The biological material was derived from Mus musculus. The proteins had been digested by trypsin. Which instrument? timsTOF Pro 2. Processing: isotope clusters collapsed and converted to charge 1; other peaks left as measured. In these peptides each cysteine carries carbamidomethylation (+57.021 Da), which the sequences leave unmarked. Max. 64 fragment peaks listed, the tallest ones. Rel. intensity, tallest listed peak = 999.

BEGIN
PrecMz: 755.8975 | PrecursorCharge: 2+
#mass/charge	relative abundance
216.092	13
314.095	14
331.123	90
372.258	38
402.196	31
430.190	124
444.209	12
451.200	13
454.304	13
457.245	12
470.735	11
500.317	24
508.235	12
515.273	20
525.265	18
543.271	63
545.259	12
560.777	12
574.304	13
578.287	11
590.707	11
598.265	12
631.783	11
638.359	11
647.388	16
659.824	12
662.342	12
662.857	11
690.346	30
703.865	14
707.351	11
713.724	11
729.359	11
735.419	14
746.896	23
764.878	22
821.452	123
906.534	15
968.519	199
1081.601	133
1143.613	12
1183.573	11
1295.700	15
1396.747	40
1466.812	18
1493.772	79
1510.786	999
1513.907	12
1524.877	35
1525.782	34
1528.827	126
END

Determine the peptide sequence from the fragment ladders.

The neutral mass calculated from the precursor m/z 755.8975 and charge 2+ is 1509.780 Da.

y ions: C-terminus first, starting mass water plus a proton (19.018):
y? 372.258: +353.240 = a gap that this step does not resolve
y? 500.317: +128.059 = Q
y? 647.388: +147.071 = F
y? 821.452: +174.064 = a gap consistent with S + S
y? 968.519: +147.067 = F
y? 1081.601: +113.082 = L/I
y? 1295.700: +214.099 = perhaps D + V (order unknown)
y? 1396.747: +101.047 = T
From the final y ion to the whole peptide (MH+): 114.04 = N

b fragments, read from the N-terminus, starting with one proton (1.007):
b? 331.123: +330.116 = a gap that this step does not resolve
b? 430.190: +99.067 = V
b? 543.271: +113.081 = L/I
b? 690.346: +147.075 = F

The complement of y 1295.700 lies 115.03 from b 331.123: D

What the steps support is NTDVLF<174.064>FQ<353.240>; they leave the rest open. Any L could be I.

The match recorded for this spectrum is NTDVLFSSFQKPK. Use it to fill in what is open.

SS weighs 174.064, for the gap of 174.064.
KPK weighs 353.243, for the gap of 353.240.
The whole peptide comes to 1509.783 Da, against 1509.780 measured.

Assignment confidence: high
Assigned peaks: y3 = 372.258, y4 = 500.317, y5 = 647.388, y7 = 821.452, y8 = 968.519, y9 = 1081.601, y11 = 1295.700, y12 = 1396.747, b3 = 331.123, b4 = 430.190, b5 = 543.271, b6 = 690.346, b3-NH3 = 314.095, b5-H2O = 525.265, a4 = 402.196, p-H2O++ = 746.896, p = 1510.786